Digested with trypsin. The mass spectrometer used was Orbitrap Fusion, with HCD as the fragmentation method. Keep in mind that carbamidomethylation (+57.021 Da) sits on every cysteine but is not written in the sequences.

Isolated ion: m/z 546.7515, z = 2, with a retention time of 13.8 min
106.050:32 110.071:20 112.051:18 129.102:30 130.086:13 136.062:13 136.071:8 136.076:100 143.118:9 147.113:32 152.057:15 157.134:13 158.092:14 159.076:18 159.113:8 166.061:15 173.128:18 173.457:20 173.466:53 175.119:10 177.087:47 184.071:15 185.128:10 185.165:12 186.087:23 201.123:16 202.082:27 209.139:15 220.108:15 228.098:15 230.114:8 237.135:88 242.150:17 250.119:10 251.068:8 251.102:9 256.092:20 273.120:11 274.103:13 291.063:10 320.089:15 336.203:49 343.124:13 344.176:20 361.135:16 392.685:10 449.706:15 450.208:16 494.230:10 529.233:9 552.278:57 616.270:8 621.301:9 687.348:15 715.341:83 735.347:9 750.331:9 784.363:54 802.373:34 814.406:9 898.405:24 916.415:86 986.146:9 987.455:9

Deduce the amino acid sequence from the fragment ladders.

Neutral mass 1091.488 Da (precursor m/z 546.7515, 2+).

b ladder from the N-terminus, baseline proton = 1.007:
b2 237.135: +236.128 = a gap consistent with H + V
b3 336.203: +99.068 = V
b5 552.278: +216.075 = a gap consistent with D + T, or E + S
b6 715.341: +163.063 = Y
b7 802.373: +87.032 = S
b8 916.415: +114.042 = N
b9 987.455: +71.040 = A
Gap between the last b ion and the whole peptide (MH+, less water): 87.03 = S

So far the sequence reads <gap 236.128>V<gap 216.075>YSNAS, with masses in place of the unread parts.

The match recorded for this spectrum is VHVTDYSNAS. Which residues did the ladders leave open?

Gap 236.128 -> VH (236.127)
Gap 216.075 -> TD (216.075)
Calculated mass 1091.488 Da; observed 1091.488 Da.

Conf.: very strong, 99%
Fragment ions: 136.076 is imm(Y); 237.135 is b2; 916.415 is b8; 715.341 is b6; 552.278 is b5; 784.363 is b7-H2O; 336.203 is b3; 177.087 is y2; 802.373 is b7; 106.050 is y1; 202.082 is SN internal; 898.405 is b8-H2O; 186.087 is NA internal; 110.071 is imm(H); 159.076 is y2-H2O; 173.128 is VT-CO internal; 450.208 is b8-H2O 2+ isotope; 361.135 is y4-NH3; 201.123 is VT internal; 209.139 is a2; 687.348 is a6; 449.706 is b8-H2O 2+; 184.071 is SN-H2O internal; 158.092 is NA-CO internal; 274.103 is y3-NH3; 273.120 is y3-H2O; 494.230 is b9 2+; 392.685 is b7-H2O 2+; 251.102 is YS internal; 987.455 is b9